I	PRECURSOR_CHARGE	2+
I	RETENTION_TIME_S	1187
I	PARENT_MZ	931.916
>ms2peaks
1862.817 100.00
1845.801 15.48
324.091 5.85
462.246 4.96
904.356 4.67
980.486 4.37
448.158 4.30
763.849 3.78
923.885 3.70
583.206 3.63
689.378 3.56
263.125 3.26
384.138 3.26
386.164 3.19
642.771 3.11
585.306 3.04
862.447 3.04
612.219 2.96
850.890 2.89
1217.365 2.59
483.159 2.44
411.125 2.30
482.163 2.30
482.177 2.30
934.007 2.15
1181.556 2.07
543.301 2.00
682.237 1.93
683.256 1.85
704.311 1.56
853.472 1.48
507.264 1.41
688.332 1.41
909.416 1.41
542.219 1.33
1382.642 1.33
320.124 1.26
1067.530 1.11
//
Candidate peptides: {"YC[Carbamidomethyl]SAEANSQYQVDTVK": "probable"}
PTMs: carbamidomethylation on C2
Formula: C78H119N21O30S
Backbone bonds with an ion: 6 of 15
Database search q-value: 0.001
Observed mass: 1861.817 Da
Termini: one end was not made by the enzyme
Residues whose order the peaks leave open: Y1-C2, E5-A6, N7-S8, Q9-V12, D13-K16
Peaks accounted for: 324.09 b2, 411.13 b3, 462.25 y4, 482.16 b4, 543.30 y5-H2O, 682.24 b6, 980.49 y8, 1181.56 y10

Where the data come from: Enzyme used for proteolysis: trypsin.